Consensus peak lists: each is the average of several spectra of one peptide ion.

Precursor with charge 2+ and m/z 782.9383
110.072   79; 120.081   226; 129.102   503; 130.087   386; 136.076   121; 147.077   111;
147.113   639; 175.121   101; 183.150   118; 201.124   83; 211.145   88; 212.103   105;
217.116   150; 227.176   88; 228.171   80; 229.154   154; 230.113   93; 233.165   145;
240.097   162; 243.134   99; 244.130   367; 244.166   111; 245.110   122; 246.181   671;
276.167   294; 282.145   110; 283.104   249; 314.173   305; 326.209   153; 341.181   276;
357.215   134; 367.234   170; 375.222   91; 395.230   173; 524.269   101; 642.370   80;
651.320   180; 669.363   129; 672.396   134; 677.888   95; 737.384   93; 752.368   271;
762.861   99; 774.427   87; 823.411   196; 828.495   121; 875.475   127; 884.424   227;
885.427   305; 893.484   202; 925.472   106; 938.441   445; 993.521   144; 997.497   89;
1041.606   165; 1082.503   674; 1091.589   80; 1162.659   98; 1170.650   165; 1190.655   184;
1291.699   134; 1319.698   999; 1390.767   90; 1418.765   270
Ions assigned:
mz,ion
147.113,y1 +K
246.181,y2 +V
375.222,y3 +E
672.396,y6 +PTV
828.495,y7 +R
1041.606,y9 +NV
1170.650,y10 +E
642.370,y11++ +L
677.888,y12++ +A
282.145,b3 +E(-18.01)VA
395.230,b4 +L
524.269,b5 +E
737.384,b7 +NV
893.484,b8 +R
1091.589,b10 +PT
1190.655,b11 +V
1319.698,b12 +E
1418.765,b13 +V
129.102,y1-H2O
130.087,y1-NH3
228.171,y2-H2O
229.154,y2-NH3
357.215,y3-H2O
875.475,b8-H2O
367.234,a4
1162.659,a11
1291.699,a12
1390.767,a13
774.427,parent-NH3++
201.124,internal TV
243.134,internal LE
314.173,internal ALE
Peptide: E(-18.01)VALENVRPTVEVK
Confidence: firm
Molecular formula: C69H117N19O22 | Protein: Small ribosomal subunit protein uS7 (rpsG, P02359) | Protein positions: 63-76

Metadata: Sample organism: Escherichia coli. How were the ions fragmented? By HCD.